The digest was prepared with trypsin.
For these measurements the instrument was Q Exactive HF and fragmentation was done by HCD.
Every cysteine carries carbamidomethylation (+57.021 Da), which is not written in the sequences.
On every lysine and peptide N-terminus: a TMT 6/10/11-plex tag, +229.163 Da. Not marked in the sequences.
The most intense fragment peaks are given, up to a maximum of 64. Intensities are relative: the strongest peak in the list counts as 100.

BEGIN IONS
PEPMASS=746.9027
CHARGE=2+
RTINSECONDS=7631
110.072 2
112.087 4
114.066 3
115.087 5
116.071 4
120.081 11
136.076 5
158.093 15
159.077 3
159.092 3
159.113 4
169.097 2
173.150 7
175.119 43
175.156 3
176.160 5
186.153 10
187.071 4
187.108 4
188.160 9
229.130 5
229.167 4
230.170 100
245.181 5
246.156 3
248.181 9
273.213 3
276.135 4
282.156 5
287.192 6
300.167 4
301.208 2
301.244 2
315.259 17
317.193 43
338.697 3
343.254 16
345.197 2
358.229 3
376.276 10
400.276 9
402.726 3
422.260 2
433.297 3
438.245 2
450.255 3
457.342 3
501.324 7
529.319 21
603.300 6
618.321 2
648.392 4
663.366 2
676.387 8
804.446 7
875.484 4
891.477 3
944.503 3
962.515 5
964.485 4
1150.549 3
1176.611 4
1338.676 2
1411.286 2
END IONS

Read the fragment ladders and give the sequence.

Precursor neutral mass is 1491.791 Da (m/z 746.9027, charge state 2+).

We read the y series from the C-terminus, starting from water plus a proton (19.018):
y1 175.119: +156.101 = R
y2 246.156: +71.037 = A
y3 317.193: +71.037 = A
y ion 618.321: +301.128 = a gap that this step does not resolve
y ion 964.485: +346.164 = a gap that this step does not resolve
y ion 1150.549: +186.064 = a gap that could be W, or A + D, or E + G
Between the last y ion and the whole peptide (MH+): 342.25 = L/I with the terminal +229.16

b series, read from the N-terminus, starting from a proton (1.007):
b1 343.254: +342.247 = L/I with the terminal +229.16
b2 400.276: +57.022 = G
b3 529.319: +129.043 = E
b4 676.387: +147.068 = F
b5 804.446: +128.059 = Q
b6 875.484: +71.038 = A
b7 962.515: +87.031 = S
b9 1176.611: +214.096 = a gap that could be D + V
From the final b ion to the whole peptide (MH+ minus water): 298.18 = a gap that this step does not resolve

These singly charged ions give only part of the sequence: LGEFQAS<gap 214.096>AAR. I and L are not distinguished.

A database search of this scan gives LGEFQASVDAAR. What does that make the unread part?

214.096 = VD (calculated 214.095)
Calculated mass 1491.788 Da; observed 1491.791 Da.

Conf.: 0.99
What each peak is: imm(R-NH3) 112.087, imm(F) 120.081, y1-NH3 158.093, int. AS 159.077, int. SV-CO 159.113, int. SV-H2O 169.097, y1 175.119, int. GE 187.071, int. SV 187.108, y2-NH3 229.130, tag ion 230.170, y2 246.156, int. FQ 276.135, y3-NH3 300.167, a1 315.259, y3 317.193, b1 343.254, b2 400.276, a3 501.324, b3 529.319, y6 618.321, a4 648.392, b4 676.387, b5 804.446, b6 875.484, b7-H2O 944.503, b7 962.515, y9 964.485, y11 1150.549, b9 1176.611